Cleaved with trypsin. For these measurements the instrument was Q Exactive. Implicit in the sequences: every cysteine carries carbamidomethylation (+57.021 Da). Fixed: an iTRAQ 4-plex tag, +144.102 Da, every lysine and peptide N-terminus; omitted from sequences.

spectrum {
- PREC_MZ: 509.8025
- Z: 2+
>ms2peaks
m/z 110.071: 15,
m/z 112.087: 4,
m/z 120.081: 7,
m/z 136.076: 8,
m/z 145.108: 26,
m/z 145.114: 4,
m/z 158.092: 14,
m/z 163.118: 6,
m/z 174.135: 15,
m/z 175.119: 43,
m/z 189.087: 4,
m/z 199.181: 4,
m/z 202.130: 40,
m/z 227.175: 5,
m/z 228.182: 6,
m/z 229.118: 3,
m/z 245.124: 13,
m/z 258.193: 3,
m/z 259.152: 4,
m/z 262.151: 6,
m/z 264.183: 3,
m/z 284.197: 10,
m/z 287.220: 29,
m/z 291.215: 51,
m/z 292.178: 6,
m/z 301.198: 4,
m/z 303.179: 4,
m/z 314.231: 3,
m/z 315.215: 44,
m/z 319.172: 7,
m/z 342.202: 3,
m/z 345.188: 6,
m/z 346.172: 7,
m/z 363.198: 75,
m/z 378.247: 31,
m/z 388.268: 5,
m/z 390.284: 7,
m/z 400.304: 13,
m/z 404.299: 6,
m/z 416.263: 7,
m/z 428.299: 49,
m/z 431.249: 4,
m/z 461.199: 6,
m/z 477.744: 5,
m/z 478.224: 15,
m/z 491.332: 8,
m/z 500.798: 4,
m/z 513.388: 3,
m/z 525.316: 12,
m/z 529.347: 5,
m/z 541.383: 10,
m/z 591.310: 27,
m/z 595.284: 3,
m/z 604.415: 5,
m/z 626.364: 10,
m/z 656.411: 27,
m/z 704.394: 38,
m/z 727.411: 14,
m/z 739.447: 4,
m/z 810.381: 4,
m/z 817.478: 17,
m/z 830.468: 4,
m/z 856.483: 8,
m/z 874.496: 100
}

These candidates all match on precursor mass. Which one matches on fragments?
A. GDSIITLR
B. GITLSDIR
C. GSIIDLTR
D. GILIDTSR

Best fit: D

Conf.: 99%
Fragment assignments:
112.087  imm(R-NH3)
145.108  cleaved tag
158.092  y1-NH3
174.135  a1
175.119  y1
189.087  TS internal
199.181  IL-CO internal
202.130  b1
227.175  IL internal
229.118  ID internal
245.124  y2-NH3
262.151  y2
287.220  a2
315.215  b2
342.202  LID internal
345.188  y3-H2O
346.172  y3-NH3
363.198  y3
400.304  a3
428.299  b3
461.199  y4-NH3
478.224  y4
500.798  p-H2O++
513.388  a4
541.383  b4
591.310  y5
656.411  b5
704.394  y6
739.447  b6-H2O
817.478  y7